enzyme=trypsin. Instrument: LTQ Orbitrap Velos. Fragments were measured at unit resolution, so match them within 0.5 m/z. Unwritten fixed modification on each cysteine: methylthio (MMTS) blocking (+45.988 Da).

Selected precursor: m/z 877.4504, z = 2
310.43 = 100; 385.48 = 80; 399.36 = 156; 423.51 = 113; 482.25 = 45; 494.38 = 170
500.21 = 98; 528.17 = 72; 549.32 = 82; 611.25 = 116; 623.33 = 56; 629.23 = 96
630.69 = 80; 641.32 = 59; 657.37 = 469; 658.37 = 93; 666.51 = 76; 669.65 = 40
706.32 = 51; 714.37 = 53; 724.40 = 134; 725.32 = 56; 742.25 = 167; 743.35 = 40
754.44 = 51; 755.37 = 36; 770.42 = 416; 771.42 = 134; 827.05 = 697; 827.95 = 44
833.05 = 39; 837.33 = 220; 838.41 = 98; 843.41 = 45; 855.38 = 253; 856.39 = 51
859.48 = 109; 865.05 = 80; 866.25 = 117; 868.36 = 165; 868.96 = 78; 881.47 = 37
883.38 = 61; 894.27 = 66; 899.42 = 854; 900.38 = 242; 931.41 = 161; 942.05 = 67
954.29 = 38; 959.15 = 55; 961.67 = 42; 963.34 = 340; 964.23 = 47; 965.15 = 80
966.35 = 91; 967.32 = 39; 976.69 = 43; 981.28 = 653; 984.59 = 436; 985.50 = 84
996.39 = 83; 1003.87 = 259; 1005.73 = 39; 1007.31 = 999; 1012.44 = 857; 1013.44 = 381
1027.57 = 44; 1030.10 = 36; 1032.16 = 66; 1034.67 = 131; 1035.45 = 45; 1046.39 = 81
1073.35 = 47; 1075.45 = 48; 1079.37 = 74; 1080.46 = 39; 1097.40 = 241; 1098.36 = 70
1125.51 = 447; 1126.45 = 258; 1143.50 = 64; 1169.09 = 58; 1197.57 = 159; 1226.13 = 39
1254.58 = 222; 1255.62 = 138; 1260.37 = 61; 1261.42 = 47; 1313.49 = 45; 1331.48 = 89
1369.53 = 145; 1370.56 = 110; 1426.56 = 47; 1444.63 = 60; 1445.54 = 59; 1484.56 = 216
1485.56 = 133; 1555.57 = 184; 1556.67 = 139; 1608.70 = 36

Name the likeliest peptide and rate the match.
1. TPADDELLEIYALYK 0.99

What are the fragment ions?
b5-H2O (482.25); y4 (494.38); b5 (500.21); b6-H2O (611.25); b6 (629.23); y5 (657.37); y5 iso1 (658.37); b7 (742.25); b7 iso1 (743.35); y6 (770.42); y6 iso1 (771.42); y14 2+ (827.05); b8-H2O (837.33); b8-H2O iso1 (838.41); b8 (855.38); b8 iso1 (856.39); p-H2O 2+ (868.36); y7-H2O (881.47); y7 (899.42); y7 iso1 (900.38); b9-H2O (966.35); b9-H2O iso1 (967.32); b9 (984.59); b9 iso1 (985.50); y8 (1012.44); y8 iso1 (1013.44); b10-H2O (1079.37); b10-H2O iso1 (1080.46); b10 (1097.40); b10 iso1 (1098.36); y9 (1125.51); y9 iso1 (1126.45); y10 (1254.58); y10 iso1 (1255.62); b11 (1260.37); b11 iso1 (1261.42); b12-H2O (1313.49); b12 (1331.48); y11 (1369.53); y11 iso1 (1370.56); b13-H2O (1426.56); b13 (1444.63); b13 iso1 (1445.54); y12 (1484.56); y12 iso1 (1485.56); y13 (1555.57); y13 iso1 (1556.67)

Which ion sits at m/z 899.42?
The ion y7 accounts for m/z 899.42: the last 7 residues (EIYALYK), charge 1+.

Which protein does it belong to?
ACB domain-containing protein (BEMITA_LOCUS8972, A0A9P0F6P4), residues 20 to 34.